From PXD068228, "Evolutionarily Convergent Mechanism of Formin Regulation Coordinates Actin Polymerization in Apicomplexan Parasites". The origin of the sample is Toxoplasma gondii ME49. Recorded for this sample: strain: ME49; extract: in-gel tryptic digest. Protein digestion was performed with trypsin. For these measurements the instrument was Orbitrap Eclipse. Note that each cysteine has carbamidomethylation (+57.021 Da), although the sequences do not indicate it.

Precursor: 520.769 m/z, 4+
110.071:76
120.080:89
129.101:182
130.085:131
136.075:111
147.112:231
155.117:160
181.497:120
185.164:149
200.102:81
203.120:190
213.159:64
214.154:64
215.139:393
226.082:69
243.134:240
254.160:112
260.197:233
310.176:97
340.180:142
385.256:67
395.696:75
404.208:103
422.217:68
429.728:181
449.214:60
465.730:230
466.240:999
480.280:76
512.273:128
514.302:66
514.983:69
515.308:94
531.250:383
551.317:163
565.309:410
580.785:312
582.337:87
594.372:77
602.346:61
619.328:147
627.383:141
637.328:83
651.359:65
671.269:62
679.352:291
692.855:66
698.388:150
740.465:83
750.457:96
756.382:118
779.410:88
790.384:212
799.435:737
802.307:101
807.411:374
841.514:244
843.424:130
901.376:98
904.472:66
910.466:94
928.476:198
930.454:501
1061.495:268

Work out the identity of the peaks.
y1 (147.112); y2 (260.197); y5 (619.328); y6 (756.382); y7 (843.424); y7++ (422.217); y8 (930.454); y8++ (465.730); y9 (1061.495); y9++ (531.250); y10++ (580.785); y11++ (637.328); b2 (254.160); b4 (466.240); b5 (565.309); b6 (679.352); b6++ (340.180); b7 (807.411); b7++ (404.208); y1-H2O (129.101); y1-NH3 (130.085); b4-NH3 (449.214); b7-NH3 (790.384); b7-NH3++ (395.696); a6 (651.359); int(LV-CO) (185.164); int(LV) (213.159); immonium H (110.071)

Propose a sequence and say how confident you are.
RPPDVNQLVMSSHTEELK (confident, 99%)
Apparently also in the isolation window: LETFAAVYK (2+, m/z 521.28): b2 (243.134); y2 (310.176); y4 (480.280); y5 (551.317); y6 (698.388); y7 (799.435); y8 (928.476)